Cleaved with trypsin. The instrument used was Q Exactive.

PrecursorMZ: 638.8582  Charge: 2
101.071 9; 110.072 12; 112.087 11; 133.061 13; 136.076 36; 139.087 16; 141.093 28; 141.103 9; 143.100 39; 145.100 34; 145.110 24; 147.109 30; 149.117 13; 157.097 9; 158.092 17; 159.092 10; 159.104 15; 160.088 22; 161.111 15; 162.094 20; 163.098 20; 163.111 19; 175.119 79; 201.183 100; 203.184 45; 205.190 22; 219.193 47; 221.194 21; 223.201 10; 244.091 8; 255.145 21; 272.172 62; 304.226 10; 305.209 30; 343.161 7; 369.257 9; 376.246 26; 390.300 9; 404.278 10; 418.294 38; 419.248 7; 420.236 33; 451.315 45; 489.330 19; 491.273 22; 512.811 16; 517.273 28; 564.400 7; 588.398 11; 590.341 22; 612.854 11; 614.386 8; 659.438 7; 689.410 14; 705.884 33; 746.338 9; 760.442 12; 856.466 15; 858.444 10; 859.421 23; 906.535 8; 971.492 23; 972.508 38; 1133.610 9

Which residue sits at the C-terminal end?
Arginine [R].

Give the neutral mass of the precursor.
Take the m/z, subtract 1.00728, multiply what remains by 2, and you get 1275.702 Da.

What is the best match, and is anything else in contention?
[+304.2054]-ILNDVQDR (confidence 0.95)

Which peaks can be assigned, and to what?
* 101.071 = imm. Q
* 112.087 = imm. R-NH3
* 158.092 = y1-NH3
* 175.119 = y1
* 305.209 = whole tag
* 390.300 = a1
* 418.294 = b1
* 517.273 = y4
* 746.338 = y6
* 760.442 = b4
* 859.421 = y7